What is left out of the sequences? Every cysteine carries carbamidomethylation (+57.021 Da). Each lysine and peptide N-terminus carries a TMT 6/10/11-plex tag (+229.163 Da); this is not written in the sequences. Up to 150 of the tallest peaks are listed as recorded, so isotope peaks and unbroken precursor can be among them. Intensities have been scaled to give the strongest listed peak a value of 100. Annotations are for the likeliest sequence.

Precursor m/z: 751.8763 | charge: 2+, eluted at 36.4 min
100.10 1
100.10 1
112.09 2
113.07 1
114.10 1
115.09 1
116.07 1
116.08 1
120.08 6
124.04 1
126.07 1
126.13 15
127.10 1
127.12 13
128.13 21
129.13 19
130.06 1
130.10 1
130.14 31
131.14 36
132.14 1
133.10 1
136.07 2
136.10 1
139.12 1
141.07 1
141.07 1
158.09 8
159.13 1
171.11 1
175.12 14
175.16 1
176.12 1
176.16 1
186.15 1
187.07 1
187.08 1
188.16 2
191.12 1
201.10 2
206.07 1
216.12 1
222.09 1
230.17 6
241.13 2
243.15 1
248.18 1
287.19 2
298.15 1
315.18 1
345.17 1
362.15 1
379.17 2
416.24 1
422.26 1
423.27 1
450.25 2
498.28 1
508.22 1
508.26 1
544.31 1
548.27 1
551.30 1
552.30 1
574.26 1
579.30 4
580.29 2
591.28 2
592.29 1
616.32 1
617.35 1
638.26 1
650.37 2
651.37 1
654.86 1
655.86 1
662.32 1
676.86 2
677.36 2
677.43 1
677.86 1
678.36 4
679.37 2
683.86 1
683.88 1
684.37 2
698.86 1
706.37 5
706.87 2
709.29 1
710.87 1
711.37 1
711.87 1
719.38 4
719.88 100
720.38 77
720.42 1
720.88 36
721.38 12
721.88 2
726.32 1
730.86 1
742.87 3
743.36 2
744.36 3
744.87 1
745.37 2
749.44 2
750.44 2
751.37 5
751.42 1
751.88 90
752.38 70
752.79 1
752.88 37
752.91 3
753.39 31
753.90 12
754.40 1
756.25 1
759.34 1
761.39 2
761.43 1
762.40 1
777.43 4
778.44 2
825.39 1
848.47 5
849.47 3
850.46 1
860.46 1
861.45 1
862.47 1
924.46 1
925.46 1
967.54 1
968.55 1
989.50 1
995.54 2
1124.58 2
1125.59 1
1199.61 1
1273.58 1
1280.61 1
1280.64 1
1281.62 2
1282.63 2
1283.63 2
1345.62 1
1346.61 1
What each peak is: y1 +R (175.12), y3 +GM(ox) (379.17), y4 +E (508.22), y6 +AF (726.32), y7 +V (825.39), y8 +V (924.46), b1 +G (287.19), b2 +Y (450.25), b3 +E (579.30), b4 +V (678.36), b5 +V (777.43), b6 +A (848.47), b7 +F (995.54), b8 +E (1124.58), y1-NH3 (158.09), y3-CH4SO (315.18), y3-NH3 (362.15), y5-CH4SO (591.28), y5-NH3 (638.26), y6-CH4SO (662.32), y6-NH3 (709.29), y7-CH4SO (761.39), y8-CH4SO (860.46), y9-CH4SO (989.50), a2 (422.26), a3 (551.30), a4 (650.37), a5 (749.44), a7 (967.54), prec-CH4SO++ (719.88), prec-H2O++ (742.87), prec++ (751.88), immonium R-NH3 (112.09), immonium F (120.08), immonium Y (136.07), whole tag (230.17), tag reporter (126.13), tag reporter (127.12), tag reporter (128.13), tag reporter (129.13), tag reporter (130.14), tag reporter (131.14), tag reporter isotope (132.14), y1 isotope (176.12), a3 isotope (552.30), y5-CH4SO isotope (592.29), a4 isotope (651.37), b4 isotope (679.37), prec-CH4SO++ isotope (720.38), prec-CH4SO++ 2nd isotope (720.88), prec-CH4SO++ 3rd isotope (721.38), a5 isotope (750.44), prec++ isotope (752.38), prec++ 2nd isotope (752.88), y7-CH4SO isotope (762.40), b5 isotope (778.44), b6 isotope (849.47), y8 isotope (925.46), a7 isotope (968.55), b8 isotope (1125.59)
Sequence: GYEVVAFEGM(ox)R, 0.99
Elemental formula: C64[13C]4H104N15[15N]O20S; Theoretical neutral mass: 1501.7438 Da; Precursor error: -3.8 ppm; Intensity explained: 82%; Bond coverage: 9 of 10; Protein match: FkbM family methyltransferase (HaLaN_14868, A0A699Z6D0); Position in protein: 93-103; Neutral mass: 1501.738 Da

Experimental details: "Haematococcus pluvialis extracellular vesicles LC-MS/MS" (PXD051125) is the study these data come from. Recorded for this sample: organism: Haematococcus pluvialis; material: extracellular vesicles from culture medium; treatment: high light (350 µmol/m2/s) and sodium acetate (45 mM) stress; extract: exosome protein extraction kit, tryptic peptides; method: TMT labelling, HPLC fractionation, LC-MS/MS. For digestion, trypsin was used.